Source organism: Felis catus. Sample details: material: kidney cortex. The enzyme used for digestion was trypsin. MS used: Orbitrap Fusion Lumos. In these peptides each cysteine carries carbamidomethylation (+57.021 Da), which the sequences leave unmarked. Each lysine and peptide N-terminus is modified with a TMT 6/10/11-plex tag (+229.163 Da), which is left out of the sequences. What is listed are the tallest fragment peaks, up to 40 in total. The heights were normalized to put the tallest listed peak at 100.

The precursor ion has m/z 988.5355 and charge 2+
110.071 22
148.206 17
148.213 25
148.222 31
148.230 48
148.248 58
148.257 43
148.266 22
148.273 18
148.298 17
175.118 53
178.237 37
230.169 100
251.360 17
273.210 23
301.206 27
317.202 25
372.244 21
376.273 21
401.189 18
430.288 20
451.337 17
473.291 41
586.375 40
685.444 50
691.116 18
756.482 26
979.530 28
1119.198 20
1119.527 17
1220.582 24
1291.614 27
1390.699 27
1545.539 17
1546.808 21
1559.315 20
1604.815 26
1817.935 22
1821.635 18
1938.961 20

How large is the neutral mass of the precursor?
The m/z less the proton mass (1.00728), all multiplied by 2, is 1975.056 Da.

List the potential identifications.
  AATIVATSEGSLWGLDR (confidence 99%)

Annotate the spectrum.
m/z 175.12: y1
m/z 1119.53: y10
m/z 1220.58: y11
m/z 1291.61: y12
m/z 1390.70: y13
m/z 1604.82: y15
m/z 301.21: b1
m/z 372.24: b2
m/z 473.29: b3
m/z 586.38: b4
m/z 685.44: b5
m/z 756.48: b6
m/z 273.21: a1
m/z 979.53: parent-H2O^2
m/z 230.17: intact tag

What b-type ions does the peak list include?
b1, b2, b3, b4, b5 and b6.

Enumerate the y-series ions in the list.
y1, y10, y11, y12, y13 and y15.